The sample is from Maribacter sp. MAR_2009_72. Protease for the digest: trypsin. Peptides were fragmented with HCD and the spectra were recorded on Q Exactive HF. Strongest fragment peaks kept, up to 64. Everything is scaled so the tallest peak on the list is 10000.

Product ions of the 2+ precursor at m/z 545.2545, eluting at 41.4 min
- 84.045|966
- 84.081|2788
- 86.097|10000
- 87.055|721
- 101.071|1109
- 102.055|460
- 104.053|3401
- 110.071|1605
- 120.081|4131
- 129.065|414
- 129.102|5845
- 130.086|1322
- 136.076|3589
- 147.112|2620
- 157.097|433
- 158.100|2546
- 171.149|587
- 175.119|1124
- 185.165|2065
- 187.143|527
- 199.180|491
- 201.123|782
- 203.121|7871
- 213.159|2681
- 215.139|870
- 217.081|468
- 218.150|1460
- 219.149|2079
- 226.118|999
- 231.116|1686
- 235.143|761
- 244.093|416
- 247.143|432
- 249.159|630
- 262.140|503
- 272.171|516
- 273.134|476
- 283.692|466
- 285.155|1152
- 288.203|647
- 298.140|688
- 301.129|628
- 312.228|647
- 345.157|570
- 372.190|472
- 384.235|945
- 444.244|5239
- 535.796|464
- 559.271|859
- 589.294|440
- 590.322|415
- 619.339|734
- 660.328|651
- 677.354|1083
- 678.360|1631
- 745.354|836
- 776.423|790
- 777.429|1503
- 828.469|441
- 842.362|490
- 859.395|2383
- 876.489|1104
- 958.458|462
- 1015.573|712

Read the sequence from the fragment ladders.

Precursor record: m/z 545.2545 | charge 2+ | neutral mass 1088.494 Da.

Start at 19.018 (water plus a proton) and follow the y series from the C-terminus:
y1 147.112: +128.094 = K
y2 218.150: +71.038 = A
y4 444.244: +226.094 = a gap that may be E + P (this step gives no order)
y5 559.271: +115.027 = D
y6 745.354: +186.083 = W
y7 859.395: +114.041 = N
y8 958.458: +99.063 = V
Gap from the last y ion to MH+: 131.04 = M

b ladder, starting at 1.007 for a proton, read from the N-terminus:
b2 231.116: +230.109 = a gap that may be E + T, or M + V (this step gives no order)
b3 345.157: +114.041 = N

Putting the steps together: MVNWD<226.094>AK. This is not a full sequence.

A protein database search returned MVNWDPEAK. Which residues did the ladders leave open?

- PE: calculated 226.095, observed 226.094
Its calculated mass is 1088.496 Da, and the precursor gives 1088.494.

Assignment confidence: 99%
Fragment matches: 84.045 (immonium E-H2O), 84.081 (immonium K-NH3), 87.055 (immonium N), 102.055 (immonium E), 104.053 (immonium M), 129.102 (y1-H2O), 130.086 (y1-NH3), 147.112 (y1), 201.123 (y2-NH3), 203.121 (a2), 218.150 (y2), 231.116 (b2), 298.140 (internal-PEA), 345.157 (b3), 444.244 (y4), 559.271 (y5), 745.354 (y6), 842.362 (y7-NH3), 859.395 (y7), 958.458 (y8)
Another precursor seems to contribute: VLVVSITSNR, 2+, precursor 544.33. Ions: 175.119 (y1), 213.159 (b2), 312.228 (b3), 590.322 (y5), 677.354 (y6), 776.423 (y7)